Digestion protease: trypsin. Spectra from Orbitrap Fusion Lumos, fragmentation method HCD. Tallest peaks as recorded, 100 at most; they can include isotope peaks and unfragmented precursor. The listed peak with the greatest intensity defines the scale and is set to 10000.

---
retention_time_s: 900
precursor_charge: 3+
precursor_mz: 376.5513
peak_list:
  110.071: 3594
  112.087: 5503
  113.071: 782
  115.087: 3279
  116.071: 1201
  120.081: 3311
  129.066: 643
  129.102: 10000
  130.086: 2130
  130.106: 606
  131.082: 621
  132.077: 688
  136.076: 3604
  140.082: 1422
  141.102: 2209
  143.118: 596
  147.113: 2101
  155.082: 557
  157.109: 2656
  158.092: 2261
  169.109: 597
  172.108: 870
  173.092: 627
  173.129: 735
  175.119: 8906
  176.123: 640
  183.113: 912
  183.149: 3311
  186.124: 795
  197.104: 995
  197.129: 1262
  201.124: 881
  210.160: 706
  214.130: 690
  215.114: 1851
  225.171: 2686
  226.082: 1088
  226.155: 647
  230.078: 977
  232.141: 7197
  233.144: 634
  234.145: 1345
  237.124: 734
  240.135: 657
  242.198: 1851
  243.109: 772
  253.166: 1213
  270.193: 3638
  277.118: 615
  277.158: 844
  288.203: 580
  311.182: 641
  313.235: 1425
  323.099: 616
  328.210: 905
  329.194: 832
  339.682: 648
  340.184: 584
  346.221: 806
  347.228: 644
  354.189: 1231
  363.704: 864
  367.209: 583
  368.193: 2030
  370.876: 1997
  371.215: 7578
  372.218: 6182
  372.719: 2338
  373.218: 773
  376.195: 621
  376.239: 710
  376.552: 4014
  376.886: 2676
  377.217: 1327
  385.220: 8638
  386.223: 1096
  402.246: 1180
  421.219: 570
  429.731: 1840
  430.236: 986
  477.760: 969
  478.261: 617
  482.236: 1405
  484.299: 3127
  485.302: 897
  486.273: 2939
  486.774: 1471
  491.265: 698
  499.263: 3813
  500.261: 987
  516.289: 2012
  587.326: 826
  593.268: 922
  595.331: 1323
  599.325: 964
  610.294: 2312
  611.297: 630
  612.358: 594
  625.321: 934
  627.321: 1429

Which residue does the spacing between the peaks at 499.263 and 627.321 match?
Delta = 128.058; match: glutamine (Q) (residue mass 128.059).

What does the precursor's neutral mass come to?
Mass (neutral) 1126.632 Da, computed as (m/z − 1.00728) × 3.

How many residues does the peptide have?
Length: 9 residues.

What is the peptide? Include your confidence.
RIDNQLRGR (99%)

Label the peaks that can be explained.
112.087 → immonium R-NH3
157.109 → y1-H2O
158.092 → y1-NH3
175.119 → y1
176.123 → y1 iso1
214.130 → y2-H2O
215.114 → y2-NH3
230.078 → DN internal
232.141 → y2
233.144 → y2 iso1
242.198 → a2
243.109 → NQ internal
253.166 → b2-NH3
270.193 → b2
363.704 → y6-NH3^2
367.209 → b3-H2O
368.193 → b3-NH3
370.876 → p-NH3^3
371.215 → y3-NH3
376.552 → p^3
376.886 → p^3 iso1
377.217 → p^3 iso2
385.220 → b3
386.223 → b3 iso1
421.219 → y7-NH3^2
429.731 → y7^2
430.236 → y7^2 iso1
477.760 → y8-NH3^2
478.261 → y8-NH3^2 iso1
482.236 → b4-NH3
484.299 → y4-NH3
485.302 → y4-NH3 iso1
486.273 → y8^2
486.774 → y8^2 iso1
499.263 → b4
599.325 → a5
610.294 → b5-NH3
611.297 → b5-NH3 iso1
612.358 → y5-NH3
627.321 → b5